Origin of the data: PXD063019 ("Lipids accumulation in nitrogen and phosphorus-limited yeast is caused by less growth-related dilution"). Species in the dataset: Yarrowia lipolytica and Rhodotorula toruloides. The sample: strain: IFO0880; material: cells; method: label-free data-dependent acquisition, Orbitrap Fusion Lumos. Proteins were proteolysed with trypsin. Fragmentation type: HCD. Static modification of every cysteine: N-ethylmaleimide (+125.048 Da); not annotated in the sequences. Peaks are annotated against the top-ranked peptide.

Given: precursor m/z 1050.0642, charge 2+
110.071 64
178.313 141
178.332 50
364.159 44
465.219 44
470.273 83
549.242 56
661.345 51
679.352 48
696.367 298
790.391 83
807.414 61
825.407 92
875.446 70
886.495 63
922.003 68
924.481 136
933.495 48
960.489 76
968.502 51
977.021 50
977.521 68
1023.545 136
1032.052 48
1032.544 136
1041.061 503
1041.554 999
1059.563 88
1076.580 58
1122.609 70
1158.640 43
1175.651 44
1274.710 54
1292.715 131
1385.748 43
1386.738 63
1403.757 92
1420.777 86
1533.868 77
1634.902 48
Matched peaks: y4+ = 470.27, y6+ +PE = 696.37, y7+ +E = 825.41, y8+ +V = 924.48, y9+ +V = 1023.55, y10+ +V = 1122.61, y12+ +GL = 1292.72, y13+ +Q = 1420.78, y14+ +L = 1533.87, y15+ +T = 1634.90, y16++ +H = 886.50, y17++ +A = 922.00, b4+ = 465.22, b6+ +TL = 679.35, b7+ +Q = 807.41, b9+ +GL = 977.52, b10+ +V = 1076.58, b11+ +V = 1175.65, b12+ +V = 1274.71, b13+ +E = 1403.76, b17++ = 933.50, b18++ +S = 977.02, b5-NH3+ = 549.24, b6-H2O+ = 661.35, b7-NH3+ = 790.39, b9-NH3+ = 960.49, b10-NH3+ = 1059.56, b11-NH3+ = 1158.64, b13-H2O+ = 1385.75, b13-NH3+ = 1386.74, b16-NH3++ = 875.45, b18-NH3++ = 968.50, p-H2O++ = 1041.06, p-NH3++ = 1041.55, internal PEH = 364.16, immonium H = 110.07
Proposed peptide: QQAHTLQGLVVVEPEHVSK - 99%
Formula: C92H151N27O29 | Cleavages seen: 14 of 18 | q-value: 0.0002